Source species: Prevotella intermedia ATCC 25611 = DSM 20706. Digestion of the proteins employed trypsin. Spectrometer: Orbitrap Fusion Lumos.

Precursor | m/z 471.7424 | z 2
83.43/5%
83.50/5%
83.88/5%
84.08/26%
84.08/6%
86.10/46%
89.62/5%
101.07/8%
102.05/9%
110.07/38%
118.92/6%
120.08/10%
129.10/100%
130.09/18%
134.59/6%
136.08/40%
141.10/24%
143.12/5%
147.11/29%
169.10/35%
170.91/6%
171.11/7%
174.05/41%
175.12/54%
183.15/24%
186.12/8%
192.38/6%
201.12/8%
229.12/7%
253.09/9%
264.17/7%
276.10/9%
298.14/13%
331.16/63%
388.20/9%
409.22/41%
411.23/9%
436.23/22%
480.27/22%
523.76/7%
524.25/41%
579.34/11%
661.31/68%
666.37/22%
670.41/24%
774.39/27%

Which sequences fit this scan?
APIHDSFR
Match confidence: confident, 99%

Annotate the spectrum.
{"immonium L/I": 86.10, "immonium H": 110.07, "immonium F": 120.08, "a2": 141.10, "b2": 169.10, "y1": 175.12, "internal HD": 253.09, "b3-H2O": 264.17, "y5++": 331.16, "y3": 409.22, "y7++": 436.23, "y4": 524.25, "y5": 661.31, "y6": 774.39}

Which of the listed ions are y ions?
y1, y3, y4, y5, y6 and y7.

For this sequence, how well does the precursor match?
Using the theoretical m/z of 471.7432, one obtains an error of -1.8 ppm.

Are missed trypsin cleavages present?
Zero missed sites.

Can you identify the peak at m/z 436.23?
m/z 436.23 is assigned as y7++, that is, the last 7 residues (PIHDSFR), charge 2+.